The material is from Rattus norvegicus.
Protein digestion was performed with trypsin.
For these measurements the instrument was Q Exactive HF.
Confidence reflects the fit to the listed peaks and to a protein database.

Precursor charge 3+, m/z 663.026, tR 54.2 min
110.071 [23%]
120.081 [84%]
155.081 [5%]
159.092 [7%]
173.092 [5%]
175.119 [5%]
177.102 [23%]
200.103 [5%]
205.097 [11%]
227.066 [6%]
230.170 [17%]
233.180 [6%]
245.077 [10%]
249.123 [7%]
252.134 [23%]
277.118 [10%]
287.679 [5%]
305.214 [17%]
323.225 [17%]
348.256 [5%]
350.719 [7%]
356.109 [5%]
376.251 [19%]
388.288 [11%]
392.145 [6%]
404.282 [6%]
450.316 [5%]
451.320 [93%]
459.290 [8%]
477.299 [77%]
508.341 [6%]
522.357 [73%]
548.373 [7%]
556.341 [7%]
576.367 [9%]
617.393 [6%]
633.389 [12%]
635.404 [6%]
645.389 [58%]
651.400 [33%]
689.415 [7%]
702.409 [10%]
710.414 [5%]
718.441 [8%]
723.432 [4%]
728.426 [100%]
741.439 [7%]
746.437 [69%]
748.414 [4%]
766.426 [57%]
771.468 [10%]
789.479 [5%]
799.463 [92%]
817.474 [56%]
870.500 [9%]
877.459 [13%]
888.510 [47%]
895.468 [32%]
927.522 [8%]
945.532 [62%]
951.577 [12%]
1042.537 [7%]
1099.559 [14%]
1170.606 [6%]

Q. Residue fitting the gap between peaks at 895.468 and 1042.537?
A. The gap equals 147.069 and corresponds to phenylalanine (F), which has a residue mass of 147.068.

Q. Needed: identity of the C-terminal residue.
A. That is lysine (K).

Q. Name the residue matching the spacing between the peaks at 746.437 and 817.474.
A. The peaks are 71.037 apart, matching alanine (A) with residue mass 71.037.

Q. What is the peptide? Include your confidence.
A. [TMTpro]-ATPATAAGFEDEAK[TMTpro]
Confidence: almost certain

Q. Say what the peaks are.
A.
728.426  b5-H2O
451.320  y1
799.463  b6-H2O
120.081  imm(F)
477.299  b2
522.357  y2
746.437  b5
945.532  b8
645.389  b4
766.426  y4
817.474  b6
888.510  b7
651.400  y3
895.468  y5
177.102  GF-CO internal
376.251  b1
305.214  whole tag
1099.559  y7
877.459  y5-H2O
633.389  y3-H2O
205.097  GF internal
245.077  ED internal
277.118  FE internal
870.500  b7-H2O
718.441  a5
927.522  b8-H2O
459.290  b2-H2O
556.341  b3-H2O
1042.537  y6
249.123  FE-CO internal
617.393  a4
392.145  FED internal
1170.606  y8
227.066  ED-H2O internal
789.479  a6
348.256  a1
155.081  AT-H2O internal
200.103  AAG internal
173.092  AT internal
748.414  y4-H2O